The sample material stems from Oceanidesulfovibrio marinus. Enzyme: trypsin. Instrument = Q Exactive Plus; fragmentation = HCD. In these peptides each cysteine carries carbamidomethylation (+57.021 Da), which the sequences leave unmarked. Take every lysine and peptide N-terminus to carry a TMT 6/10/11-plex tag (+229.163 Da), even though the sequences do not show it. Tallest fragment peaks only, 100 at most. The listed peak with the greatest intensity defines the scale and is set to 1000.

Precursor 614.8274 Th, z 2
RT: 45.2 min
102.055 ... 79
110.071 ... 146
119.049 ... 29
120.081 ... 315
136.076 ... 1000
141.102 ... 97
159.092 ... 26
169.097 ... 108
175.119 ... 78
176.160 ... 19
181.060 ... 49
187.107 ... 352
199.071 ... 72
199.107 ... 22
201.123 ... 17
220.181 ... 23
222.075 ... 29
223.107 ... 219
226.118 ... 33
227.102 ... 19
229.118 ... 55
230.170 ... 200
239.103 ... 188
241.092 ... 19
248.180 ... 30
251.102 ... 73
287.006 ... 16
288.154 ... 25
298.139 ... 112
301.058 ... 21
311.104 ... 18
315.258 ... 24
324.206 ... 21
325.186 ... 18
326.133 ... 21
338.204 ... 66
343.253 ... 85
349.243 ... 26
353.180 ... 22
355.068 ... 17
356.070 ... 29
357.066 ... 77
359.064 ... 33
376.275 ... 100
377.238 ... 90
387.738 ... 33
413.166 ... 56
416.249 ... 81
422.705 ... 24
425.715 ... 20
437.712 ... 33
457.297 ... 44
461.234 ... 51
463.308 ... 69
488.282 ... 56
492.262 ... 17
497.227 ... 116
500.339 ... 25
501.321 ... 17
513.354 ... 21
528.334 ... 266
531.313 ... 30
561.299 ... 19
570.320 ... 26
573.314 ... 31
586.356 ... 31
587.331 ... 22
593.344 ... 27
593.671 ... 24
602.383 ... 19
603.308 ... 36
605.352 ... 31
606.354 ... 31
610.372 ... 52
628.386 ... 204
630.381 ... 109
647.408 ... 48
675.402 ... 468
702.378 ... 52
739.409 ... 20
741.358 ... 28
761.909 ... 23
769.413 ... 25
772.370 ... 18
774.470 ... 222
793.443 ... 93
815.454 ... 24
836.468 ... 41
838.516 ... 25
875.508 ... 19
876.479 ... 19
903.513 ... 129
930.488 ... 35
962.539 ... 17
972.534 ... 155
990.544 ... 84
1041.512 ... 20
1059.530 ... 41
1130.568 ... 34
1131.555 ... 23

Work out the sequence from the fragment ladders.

Precursor at m/z 614.8274 and 2+, hence neutral mass 1227.640 Da.

For the b series, read from the N-terminus and start from a proton (1.007):
b1 343.253: +342.246 = L/I with the terminal +229.16
b2 457.297: +114.044 = N
b3 528.334: +71.037 = A
b4 675.402: +147.068 = F
b5 774.470: +99.068 = V
b6 903.513: +129.043 = E
b7 990.544: +87.031 = S
From: last b ion; to: whole peptide (MH+ - H2O); difference: 220.09 = a gap that fits G + Y (order open)

Partial sequence: LNAFVES[220.09 Da]. L stands for leucine or isoleucine, which have the same mass.

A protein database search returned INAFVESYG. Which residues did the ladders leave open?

The gap of 220.09 is YG, calculated 220.085.
The peptide's calculated mass is 1227.634 Da.

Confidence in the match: 0.99
Annotated peaks: 136.076 imm(Y), 675.402 b4, 120.081 imm(F), 528.334 b3, 774.470 b5, 223.107 SY-CO internal, 230.170 tag ion, 239.103 y2, 972.534 b7-H2O, 903.513 b6, 343.253 b1, 990.544 b7, 102.055 imm(E), 251.102 SY internal, 229.118 VE internal, 647.408 a4, 457.297 b2, 500.339 a3, 315.258 a1, 326.133 y3, 201.123 VE-CO internal